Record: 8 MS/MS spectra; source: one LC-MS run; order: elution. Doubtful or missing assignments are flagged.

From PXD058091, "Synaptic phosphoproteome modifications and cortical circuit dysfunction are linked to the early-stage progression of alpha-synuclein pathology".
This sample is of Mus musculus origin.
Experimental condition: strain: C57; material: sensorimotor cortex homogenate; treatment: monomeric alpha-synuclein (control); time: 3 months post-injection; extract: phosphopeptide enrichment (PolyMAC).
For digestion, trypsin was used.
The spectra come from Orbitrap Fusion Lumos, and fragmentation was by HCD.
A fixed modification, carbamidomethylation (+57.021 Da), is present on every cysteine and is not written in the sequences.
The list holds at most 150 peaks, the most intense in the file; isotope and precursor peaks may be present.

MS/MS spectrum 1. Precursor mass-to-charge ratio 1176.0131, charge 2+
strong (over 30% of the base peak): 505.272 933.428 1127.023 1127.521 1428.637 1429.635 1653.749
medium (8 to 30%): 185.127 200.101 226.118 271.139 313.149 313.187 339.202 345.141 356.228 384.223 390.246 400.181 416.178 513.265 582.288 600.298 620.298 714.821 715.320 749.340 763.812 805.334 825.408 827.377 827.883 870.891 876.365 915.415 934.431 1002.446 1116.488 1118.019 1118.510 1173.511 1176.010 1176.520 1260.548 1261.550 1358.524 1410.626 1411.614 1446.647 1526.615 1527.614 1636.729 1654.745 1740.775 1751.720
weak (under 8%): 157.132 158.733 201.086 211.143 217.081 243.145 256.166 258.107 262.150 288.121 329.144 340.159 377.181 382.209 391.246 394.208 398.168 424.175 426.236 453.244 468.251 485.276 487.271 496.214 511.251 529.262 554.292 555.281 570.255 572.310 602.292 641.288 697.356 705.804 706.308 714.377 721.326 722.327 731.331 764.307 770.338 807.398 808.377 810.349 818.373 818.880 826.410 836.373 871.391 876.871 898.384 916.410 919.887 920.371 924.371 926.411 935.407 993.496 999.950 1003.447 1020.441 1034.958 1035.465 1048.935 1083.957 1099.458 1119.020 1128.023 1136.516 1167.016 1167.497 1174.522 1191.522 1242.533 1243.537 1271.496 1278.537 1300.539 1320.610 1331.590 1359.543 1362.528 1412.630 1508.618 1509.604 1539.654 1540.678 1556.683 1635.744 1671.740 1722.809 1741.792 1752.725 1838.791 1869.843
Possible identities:
1. LAAGAESPQPASGNS[Phospho]PSEDDRSK (prob. 0.99)
Mods: phosphorylation on S15
Protein match: Protein kinase C epsilon type (Prkce, P16054)
Position in protein: 323-345
Taxon: Mus musculus
Residues whose order the peaks leave open: L1-A2, P10-A11, G13-S15, R21-K23
Fragment ions: {"157.13": "a2", "185.13": "b2", "200.10": "int(AAG)", "201.09": "int(AE)", "217.08": "int(ES)", "226.12": "int(PQ)", "256.17": "b3", "258.11": "int(GAE)", "271.14": "int(AAGA)", "288.12": "int(AES)", "313.15": "int(SPQ)", "313.19": "b4", "329.14": "int(AGAE)", "345.14": "int(GAES)", "356.23": "a5", "384.22": "b5", "390.25": "y3", "391.25": "y3 isotope", "394.21": "int(PQPA)", "505.27": "y4", "513.27": "b6", "582.29": "b7-H2O", "600.30": "b7", "602.29": "y5-H2O", "620.30": "y5", "697.36": "b8", "714.82": "y14-H3PO4^2+", "715.32": "y14-H3PO4^2+ isotope", "731.33": "y6-H2O", "749.34": "y6", "763.81": "y14^2+", "764.31": "y14^2+ isotope", "807.40": "b9-H2O", "808.38": "b9-NH3", "818.37": "y7-H2O", "825.41": "b9", "826.41": "b9 isotope", "827.38": "y16-H3PO4^2+", "827.88": "y16-H3PO4^2+ isotope", "836.37": "y7", "870.89": "y17-H3PO4^2+", "871.39": "y17-H3PO4^2+ isotope", "876.37": "y16^2+", "876.87": "y16^2+ isotope", "915.42": "y8-H2O", "919.89": "y17^2+", "933.43": "y8", "934.43": "y8 isotope", "935.41": "y18-H3PO4^2+", "993.50": "b11", "1002.45": "y9-H3PO4", "1003.45": "y9-H3PO4 isotope", "1034.96": "y21-H3PO4^2+", "1035.47": "y21-H3PO4^2+ isotope", "1083.96": "y21^2+", "1116.49": "y10-H3PO4", "1127.02": "precursor-H3PO4^2+", "1127.52": "precursor-H3PO4^2+ isotope", "1128.02": "precursor-H3PO4^2+ 2nd isotope", "1167.02": "precursor-H2O^2+", "1167.50": "precursor-NH3^2+", "1173.51": "y11-H3PO4", "1174.52": "y11-H3PO4 isotope", "1176.01": "precursor^2+", "1176.52": "precursor^2+ isotope", "1260.55": "y12-H3PO4", "1261.55": "y12-H3PO4 isotope", "1271.50": "y11", "1320.61": "b15-H3PO4", "1331.59": "y13-H3PO4", "1358.52": "y12", "1428.64": "y14-H3PO4", "1429.64": "y14-H3PO4 isotope", "1508.62": "y14-H2O", "1526.62": "y14", "1527.61": "y14 isotope", "1556.68": "y15-H3PO4", "1653.75": "y16-H3PO4", "1654.75": "y16-H3PO4 isotope", "1740.78": "y17-H3PO4", "1741.79": "y17-H3PO4 isotope", "1751.72": "y16", "1752.73": "y16 isotope", "1869.84": "y18-H3PO4"}

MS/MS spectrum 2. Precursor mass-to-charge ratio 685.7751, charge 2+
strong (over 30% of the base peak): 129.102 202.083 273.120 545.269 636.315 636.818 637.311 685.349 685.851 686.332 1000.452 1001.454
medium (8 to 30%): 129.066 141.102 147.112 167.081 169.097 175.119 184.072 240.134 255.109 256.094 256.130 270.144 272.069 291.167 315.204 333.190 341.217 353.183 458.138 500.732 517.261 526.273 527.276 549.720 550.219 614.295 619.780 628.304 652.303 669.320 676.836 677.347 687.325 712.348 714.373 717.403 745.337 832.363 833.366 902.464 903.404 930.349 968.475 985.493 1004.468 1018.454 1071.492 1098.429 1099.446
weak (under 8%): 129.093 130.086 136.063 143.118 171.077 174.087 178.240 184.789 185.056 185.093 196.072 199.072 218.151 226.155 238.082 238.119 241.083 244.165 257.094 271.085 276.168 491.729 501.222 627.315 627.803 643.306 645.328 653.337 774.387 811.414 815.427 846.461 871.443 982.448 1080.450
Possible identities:
1. NSAPASMS[Phospho]PDGTR (prob. 0.99)
Mods: phosphorylation on S8
Protein match: Dedicator of cytokinesis protein 4 (Dock4, P59764)
Position in protein: 1622-1634
Taxon: Mus musculus
Residues whose order the peaks leave open: N1-S2, P4-A5, S6-S8, P9-D10
Fragment ions: {"141.10": "int(AP-CO)", "169.10": "int(AP)", "174.09": "a2", "175.12": "y1", "184.07": "b2-H2O", "185.06": "b2-NH3", "202.08": "b2", "238.12": "int(SAP-H2O)", "240.13": "int(APA)", "255.11": "b3-H2O", "256.09": "b3-NH3", "256.13": "int(SAP)", "273.12": "b3", "276.17": "y2", "333.19": "y3", "500.73": "y10-H3PO4^2+", "545.27": "y5", "549.72": "y10^2+", "550.22": "y10^2+ isotope", "614.30": "y6-H3PO4", "745.34": "y7-H3PO4", "832.36": "y8-H3PO4", "833.37": "y8-H3PO4 isotope", "903.40": "y9-H3PO4", "930.35": "y8", "1000.45": "y10-H3PO4", "1001.45": "y10-H3PO4 isotope", "1071.49": "y11-H3PO4", "1098.43": "y10"}

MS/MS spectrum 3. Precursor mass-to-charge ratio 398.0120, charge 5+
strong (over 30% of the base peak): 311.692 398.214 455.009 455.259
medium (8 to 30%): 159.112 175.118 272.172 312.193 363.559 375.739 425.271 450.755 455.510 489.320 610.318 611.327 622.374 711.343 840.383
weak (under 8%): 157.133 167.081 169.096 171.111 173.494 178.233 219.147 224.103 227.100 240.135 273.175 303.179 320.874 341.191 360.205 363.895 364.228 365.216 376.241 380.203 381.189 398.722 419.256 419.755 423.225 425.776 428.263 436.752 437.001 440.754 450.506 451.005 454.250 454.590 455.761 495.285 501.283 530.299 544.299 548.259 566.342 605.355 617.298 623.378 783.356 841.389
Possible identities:
1. AGLREGS[Phospho]EEKVKPPRPR (prob. 0.90)
Mods: phosphorylation on S7
Protein match: Band 4.1-like protein 1 (Epb41l1, Q9Z2H5)
Position in protein: 558-574
Taxon: Mus musculus
Residues whose order the peaks leave open: A1-E9, P13-R15
Fragment ions: {"175.12": "y1", "272.17": "y2", "273.18": "y2 isotope", "303.18": "y5-NH3^2+", "311.69": "y5^2+", "312.19": "y5^2+ isotope", "375.74": "y6^2+", "376.24": "y6^2+ isotope", "425.27": "y7^2+", "425.78": "y7^2+ isotope", "489.32": "y8^2+", "605.36": "y5-NH3", "622.37": "y5", "623.38": "y5 isotope"}

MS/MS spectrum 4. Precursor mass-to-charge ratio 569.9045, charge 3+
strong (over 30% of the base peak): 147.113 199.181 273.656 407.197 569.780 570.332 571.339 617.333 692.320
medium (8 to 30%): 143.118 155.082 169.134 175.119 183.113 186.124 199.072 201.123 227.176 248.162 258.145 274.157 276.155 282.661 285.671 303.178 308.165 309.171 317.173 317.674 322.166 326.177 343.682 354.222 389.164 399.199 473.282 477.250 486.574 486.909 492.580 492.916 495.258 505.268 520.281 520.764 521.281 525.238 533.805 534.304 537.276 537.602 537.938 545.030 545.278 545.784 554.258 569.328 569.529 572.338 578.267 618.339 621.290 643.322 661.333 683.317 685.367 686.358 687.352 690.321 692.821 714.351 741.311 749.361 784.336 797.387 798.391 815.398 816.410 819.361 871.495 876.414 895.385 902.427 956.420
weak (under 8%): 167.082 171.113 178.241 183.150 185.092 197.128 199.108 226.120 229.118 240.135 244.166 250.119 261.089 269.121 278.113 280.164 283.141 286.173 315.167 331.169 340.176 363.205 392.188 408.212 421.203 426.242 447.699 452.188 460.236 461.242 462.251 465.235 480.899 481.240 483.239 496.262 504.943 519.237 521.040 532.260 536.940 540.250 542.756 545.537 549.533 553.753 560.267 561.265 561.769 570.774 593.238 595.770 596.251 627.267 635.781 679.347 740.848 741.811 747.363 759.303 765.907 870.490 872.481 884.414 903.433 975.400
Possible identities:
1. EVKSS[Phospho]PSES[Phospho]PLMEK (prob. 0.65)
2. EVKS[Phospho]SPSES[Phospho]PLMEK (prob. 0.25)
These differ only in where the modification sits.
Protein match: Sodium-dependent phosphate transporter 1 (Slc20a1, Q61609)
Position in protein: 265-278
Taxon: Mus musculus
Fragment ions for the leading candidate: {"147.11": "y1", "201.12": "a2", "229.12": "b2", "258.15": "y2-H2O", "276.16": "y2", "309.17": "y5^2+", "343.68": "y6-H3PO4^2+", "389.16": "b7-H2O^2+", "407.20": "y3", "520.28": "y4", "593.24": "b5-H2O", "617.33": "y5", "618.34": "y5 isotope", "627.27": "y11-H3PO4^2+", "686.36": "y6-H3PO4", "740.85": "y13-H3PO4^2+", "784.34": "y6", "815.40": "y7-H3PO4", "902.43": "y8-H3PO4", "903.43": "y8-H3PO4 isotope"}

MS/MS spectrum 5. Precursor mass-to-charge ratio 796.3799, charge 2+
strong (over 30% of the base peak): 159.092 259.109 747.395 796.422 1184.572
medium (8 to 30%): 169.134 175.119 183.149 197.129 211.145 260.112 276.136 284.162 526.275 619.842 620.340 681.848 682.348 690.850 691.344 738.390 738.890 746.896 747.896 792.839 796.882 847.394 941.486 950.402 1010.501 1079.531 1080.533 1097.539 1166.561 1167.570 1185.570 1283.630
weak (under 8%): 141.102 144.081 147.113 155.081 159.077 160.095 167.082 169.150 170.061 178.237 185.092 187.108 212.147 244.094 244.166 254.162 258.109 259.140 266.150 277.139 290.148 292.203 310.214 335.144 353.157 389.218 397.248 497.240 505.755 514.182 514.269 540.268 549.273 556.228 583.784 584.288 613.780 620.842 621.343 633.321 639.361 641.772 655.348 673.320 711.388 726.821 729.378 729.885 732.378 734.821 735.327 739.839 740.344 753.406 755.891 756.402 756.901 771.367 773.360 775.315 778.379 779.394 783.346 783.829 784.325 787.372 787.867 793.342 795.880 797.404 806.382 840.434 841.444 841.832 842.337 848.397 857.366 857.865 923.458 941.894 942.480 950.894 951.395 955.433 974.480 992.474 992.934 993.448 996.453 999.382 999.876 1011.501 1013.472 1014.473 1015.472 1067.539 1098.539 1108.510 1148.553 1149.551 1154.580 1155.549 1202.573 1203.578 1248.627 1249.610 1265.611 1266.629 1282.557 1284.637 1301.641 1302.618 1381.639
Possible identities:
1. LPVSSS[Phospho]TSNLHVDR (prob. 0.95)
Mods: phosphorylation on S6
Protein match: Tetratricopeptide repeat protein 7B (Ttc7b, E9Q6P5)
Position in protein: 155-168
Taxon: Mus musculus
Residues whose order the peaks leave open: S5-S6
Fragment ions: {"175.12": "y1", "183.15": "a2", "211.15": "b2", "212.15": "b2 isotope", "266.15": "int(PVS-H2O)", "284.16": "int(PVS)", "290.15": "y2", "292.20": "b3-H2O", "310.21": "b3", "389.22": "y3", "397.25": "b4", "505.76": "y9-H3PO4^2+", "526.28": "y4", "549.27": "y10-H3PO4^2+", "639.36": "y5", "641.77": "y11^2+", "690.85": "y13-H3PO4^2+", "739.84": "y13^2+", "740.34": "y13^2+ isotope", "747.40": "precursor-H3PO4^2+", "747.90": "precursor-H3PO4^2+ isotope", "753.41": "y6", "787.37": "precursor-H2O^2+", "787.87": "precursor-H2O^2+ isotope", "840.43": "y7", "841.44": "y7 isotope", "923.46": "y8-H2O", "941.49": "y8", "1010.50": "y9-H3PO4", "1011.50": "y9-H3PO4 isotope", "1097.54": "y10-H3PO4", "1098.54": "y10-H3PO4 isotope", "1184.57": "y11-H3PO4", "1185.57": "y11-H3PO4 isotope", "1282.56": "y11", "1283.63": "y12-H3PO4", "1284.64": "y12-H3PO4 isotope", "1302.62": "b12", "1381.64": "y12"}

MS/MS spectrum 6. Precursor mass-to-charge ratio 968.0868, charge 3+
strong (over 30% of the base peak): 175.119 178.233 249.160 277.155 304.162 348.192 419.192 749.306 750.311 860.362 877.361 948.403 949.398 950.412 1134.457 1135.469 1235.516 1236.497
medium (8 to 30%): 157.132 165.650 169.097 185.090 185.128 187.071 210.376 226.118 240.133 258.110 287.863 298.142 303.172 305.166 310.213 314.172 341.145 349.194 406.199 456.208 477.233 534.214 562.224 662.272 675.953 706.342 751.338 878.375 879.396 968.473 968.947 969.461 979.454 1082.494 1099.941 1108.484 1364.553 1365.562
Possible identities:
1. ALYLEPSDGVS[Phospho]PTQETGEAQSQDDER (prob. 0.70)
2. ALYLEPS[Phospho]DGVSPTQETGEAQSQDDER (prob. 0.20)
3. ALYLEPSDGVSPT[Phospho]QETGEAQSQDDER (prob. 0.05)
These differ only in where the modification sits.
Protein match: Myotubularin-related protein 5 (Sbf1, Q6ZPE2)
Position in protein: 696-721
Taxon: Mus musculus
Fragment ions for the leading candidate: {"157.13": "a2", "175.12": "y1", "185.09": "int(PS)", "185.13": "b2", "187.07": "int(GE)", "249.16": "int(LY-CO)", "258.11": "int(QE)", "277.16": "int(LY)", "304.16": "y2", "305.17": "y2 isotope", "348.19": "b3", "349.19": "b3 isotope", "406.20": "int(YLE)", "419.19": "y3", "456.21": "int(PTQE)", "534.21": "y4", "662.27": "y5", "749.31": "y6", "750.31": "y6 isotope", "877.36": "y7", "948.40": "y8", "949.40": "y8 isotope", "1134.46": "y10", "1135.47": "y10 isotope", "1235.52": "y11", "1364.55": "y12", "1365.56": "y12 isotope"}

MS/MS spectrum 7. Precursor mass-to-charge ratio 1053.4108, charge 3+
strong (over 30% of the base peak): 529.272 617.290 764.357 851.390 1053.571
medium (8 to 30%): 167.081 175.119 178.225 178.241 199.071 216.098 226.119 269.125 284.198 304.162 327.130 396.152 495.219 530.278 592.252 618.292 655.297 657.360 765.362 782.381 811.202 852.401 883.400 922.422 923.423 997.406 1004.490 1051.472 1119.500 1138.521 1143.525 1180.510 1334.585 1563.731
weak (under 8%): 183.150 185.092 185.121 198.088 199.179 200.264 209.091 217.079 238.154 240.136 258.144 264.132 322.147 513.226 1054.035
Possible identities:
1. ESQS[Phospho]VLIADGDGSEVS[Phospho]DEEEASFPSEER (prob. 0.40)
2. ES[Phospho]QSVLIADGDGSEVS[Phospho]DEEEASFPSEER (prob. 0.15)
3. ESQS[Phospho]VLIADGDGS[Phospho]EVSDEEEASFPSEER (prob. 0.15)
4. ES[Phospho]QSVLIADGDGS[Phospho]EVSDEEEASFPSEER (prob. 0.05)
These differ only in where the modification sits.
Fragment ions for the leading candidate: {"167.08": "int(PS-H2O)", "175.12": "y1", "185.09": "int(PS)", "198.09": "int(SQ-H2O)", "199.07": "b2-H2O", "216.10": "int(SQ)", "217.08": "b2", "304.16": "y2", "327.13": "b3-H2O", "513.23": "b5-H3PO4", "617.29": "y5", "618.29": "y5 isotope", "764.36": "y6", "765.36": "y6 isotope", "851.39": "y7", "922.42": "y8", "923.42": "y8 isotope", "1051.47": "y9", "1180.51": "y10"}

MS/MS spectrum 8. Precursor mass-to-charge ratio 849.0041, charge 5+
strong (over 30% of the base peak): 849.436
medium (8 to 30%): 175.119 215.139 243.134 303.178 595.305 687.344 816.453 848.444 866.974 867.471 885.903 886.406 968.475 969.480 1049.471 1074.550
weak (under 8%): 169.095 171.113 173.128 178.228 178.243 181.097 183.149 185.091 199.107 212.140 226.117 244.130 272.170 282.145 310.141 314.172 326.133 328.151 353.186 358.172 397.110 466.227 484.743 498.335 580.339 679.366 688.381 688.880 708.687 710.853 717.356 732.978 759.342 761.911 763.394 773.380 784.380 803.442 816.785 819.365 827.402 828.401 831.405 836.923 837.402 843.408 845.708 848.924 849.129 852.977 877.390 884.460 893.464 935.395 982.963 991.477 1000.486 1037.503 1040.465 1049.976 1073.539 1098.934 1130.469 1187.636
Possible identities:
1. LEAPPSPSLGSGLGSKPLPPYPTEPSS[Phospho]PERS[Phospho]PPSPATDQR (prob. 0.50)
2. LEAPPSPSLGSGLGSKPLPPYPTEPS[Phospho]SPERS[Phospho]PPSPATDQR (prob. 0.20)
These differ only in where the modification sits.
Fragment ions for the leading candidate: {"175.12": "y1", "215.14": "a2", "243.13": "b2", "282.15": "int(PPS)", "303.18": "y2", "310.14": "int(PTE-H2O)", "314.17": "b3", "328.15": "int(PTE)", "466.23": "int(PPSPS)", "484.74": "y9^2+", "595.31": "b6", "687.34": "y6", "759.34": "y13^2+", "885.90": "y16-H3PO4^2+", "886.41": "y16-H3PO4^2+ isotope", "968.48": "y9", "969.48": "y9 isotope", "1037.50": "y10-H3PO4", "1049.47": "y19-H3PO4^2+", "1049.98": "y19-H3PO4^2+ isotope"}